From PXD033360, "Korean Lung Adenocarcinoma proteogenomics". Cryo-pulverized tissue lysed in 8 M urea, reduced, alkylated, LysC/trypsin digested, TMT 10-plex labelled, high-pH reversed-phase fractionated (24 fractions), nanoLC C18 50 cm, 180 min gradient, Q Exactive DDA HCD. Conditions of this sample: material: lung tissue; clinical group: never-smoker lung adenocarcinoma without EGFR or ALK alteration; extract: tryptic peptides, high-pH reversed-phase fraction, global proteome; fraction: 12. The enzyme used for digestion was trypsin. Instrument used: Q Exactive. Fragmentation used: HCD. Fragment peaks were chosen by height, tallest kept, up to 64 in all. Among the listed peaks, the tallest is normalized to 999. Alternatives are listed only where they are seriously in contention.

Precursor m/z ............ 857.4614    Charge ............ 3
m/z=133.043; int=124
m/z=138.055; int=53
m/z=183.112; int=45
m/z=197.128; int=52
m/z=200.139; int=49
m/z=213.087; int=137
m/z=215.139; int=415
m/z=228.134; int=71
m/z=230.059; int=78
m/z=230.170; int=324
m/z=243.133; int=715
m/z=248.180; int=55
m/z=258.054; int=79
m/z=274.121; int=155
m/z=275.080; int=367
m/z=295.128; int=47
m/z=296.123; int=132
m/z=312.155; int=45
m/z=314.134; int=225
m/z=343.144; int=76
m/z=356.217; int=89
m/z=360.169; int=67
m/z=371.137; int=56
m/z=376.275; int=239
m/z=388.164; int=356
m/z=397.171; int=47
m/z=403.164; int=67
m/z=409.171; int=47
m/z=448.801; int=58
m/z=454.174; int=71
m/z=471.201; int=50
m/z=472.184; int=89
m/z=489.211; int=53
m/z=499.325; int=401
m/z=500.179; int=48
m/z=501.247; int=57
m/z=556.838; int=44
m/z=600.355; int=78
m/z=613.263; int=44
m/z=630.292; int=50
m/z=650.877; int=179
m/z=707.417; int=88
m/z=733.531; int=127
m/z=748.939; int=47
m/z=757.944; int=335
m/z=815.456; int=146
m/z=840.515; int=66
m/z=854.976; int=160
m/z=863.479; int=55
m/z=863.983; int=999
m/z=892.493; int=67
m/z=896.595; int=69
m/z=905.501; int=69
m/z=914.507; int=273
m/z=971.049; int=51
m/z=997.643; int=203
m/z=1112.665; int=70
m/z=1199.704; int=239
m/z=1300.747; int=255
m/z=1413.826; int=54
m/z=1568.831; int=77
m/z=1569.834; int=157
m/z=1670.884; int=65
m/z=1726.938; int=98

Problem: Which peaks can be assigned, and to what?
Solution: y1+ +K(+229.16) = 376.28, y2+ +K(+229.16) = 733.53, y3+ +Y = 896.60, y3++ = 448.80, y4+ +T = 997.64, y4++ = 499.33, y5+ +D = 1112.67, y5++ = 556.84, y6+ +S = 1199.70, y6++ = 600.36, y7+ +T = 1300.75, y7++ = 650.88, y8+ +L = 1413.83, y8++ = 707.42, y9++ +T = 757.94, y10++ +D = 815.46, y11++ +P = 863.98, y12++ +T = 914.51, y13++ +L = 971.05, b2+ +LE = 243.13, b3+ +I = 356.22, b5+ +C(+57.02)N = 630.29, y9-H2O++ = 748.94, y11-H2O++ = 854.98, y12-H2O++ = 905.50, b5-NH3+ = 613.26, a2+ = 215.14, internal NL-CO = 200.14, internal PD = 213.09, internal NL = 228.13, internal IC(+57.02) = 274.12, internal C(+57.02)N = 275.08, internal TPD-H2O = 296.12, internal TPD = 314.13, internal IC(+57.02)N = 388.16, internal EIC(+57.02) = 403.16, internal C(+57.02)NLT = 489.21, internal IC(+57.02)NL = 501.25, Imm-C(cam) = 133.04, tag ion = 230.17

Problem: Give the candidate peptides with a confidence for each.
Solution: {"LEIC(+57.02)NLTPDTLTSDTYK(+229.16)K(+229.16)": 0.99}

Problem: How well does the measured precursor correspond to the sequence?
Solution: The calculated m/z is 857.4644, so the error is -3.5 ppm.